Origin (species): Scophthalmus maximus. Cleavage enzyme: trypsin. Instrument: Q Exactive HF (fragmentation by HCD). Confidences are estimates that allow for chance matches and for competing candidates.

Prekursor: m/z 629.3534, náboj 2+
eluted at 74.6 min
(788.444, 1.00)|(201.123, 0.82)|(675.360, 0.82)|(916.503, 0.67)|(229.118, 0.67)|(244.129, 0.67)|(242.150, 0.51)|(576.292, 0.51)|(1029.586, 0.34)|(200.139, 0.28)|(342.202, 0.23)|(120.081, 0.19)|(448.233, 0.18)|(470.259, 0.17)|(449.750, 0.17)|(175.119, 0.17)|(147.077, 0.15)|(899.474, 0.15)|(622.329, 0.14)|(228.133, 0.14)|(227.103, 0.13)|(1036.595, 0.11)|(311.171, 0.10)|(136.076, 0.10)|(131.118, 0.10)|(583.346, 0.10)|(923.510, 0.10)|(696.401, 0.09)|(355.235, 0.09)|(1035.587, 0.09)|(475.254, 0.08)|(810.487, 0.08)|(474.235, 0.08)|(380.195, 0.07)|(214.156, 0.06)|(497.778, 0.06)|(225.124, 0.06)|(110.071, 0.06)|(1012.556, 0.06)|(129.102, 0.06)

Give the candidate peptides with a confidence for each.
DILQLVQC(cam)LR, probability 99%

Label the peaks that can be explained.
175.119: y(1); 200.139: VQ-CO internal; 201.123: a(2); 214.156: LQ-CO internal; 228.133: VQ internal; 229.118: b(2); 242.150: LQ internal; 342.202: b(3); 355.235: ILQ internal; 448.233: y(3); 470.259: b(4); 576.292: y(4); 583.346: b(5); 675.360: y(5); 788.444: y(6); 899.474: y(7)-NH3; 916.503: y(7); 1012.556: y(8)-NH3; 1029.586: y(8)

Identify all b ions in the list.
b2, b3, b4 and b5.

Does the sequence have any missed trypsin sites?
Missed sites: 0.